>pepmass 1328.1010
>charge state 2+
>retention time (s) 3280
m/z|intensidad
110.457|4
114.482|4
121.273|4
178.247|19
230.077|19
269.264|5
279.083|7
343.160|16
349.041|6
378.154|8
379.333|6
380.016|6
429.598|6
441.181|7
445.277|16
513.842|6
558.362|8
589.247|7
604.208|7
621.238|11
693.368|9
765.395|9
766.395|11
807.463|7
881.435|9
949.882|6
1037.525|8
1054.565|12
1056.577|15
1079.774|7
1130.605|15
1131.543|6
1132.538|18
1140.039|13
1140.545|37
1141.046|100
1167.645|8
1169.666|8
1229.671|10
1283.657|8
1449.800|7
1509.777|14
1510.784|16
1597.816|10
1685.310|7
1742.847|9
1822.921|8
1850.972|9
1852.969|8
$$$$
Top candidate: DNIMM[+15.9949]VEGEM[+15.9949]DEVSEQDLINALK
Reliability: uncertain, 60%
Also possible: DNIM[+15.9949]MVEGEM[+15.9949]DEVSEQDLINALK (outside chance, 30%)
Species: Prevotella intermedia
Fragment ions (top candidate): 230.077 (b2) | 343.160 (b3) | 445.277 (y4) | 558.362 (y5) | 604.208 (b5-NH3) | 621.238 (b5) | 1130.605 (y10) | 1229.671 (y11) | 1742.847 (y16-CH4SO)

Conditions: Derived from Prevotella intermedia ATCC 25611 = DSM 20706. Protease: trypsin. Tandem mass spectra were obtained on Orbitrap Fusion Lumos.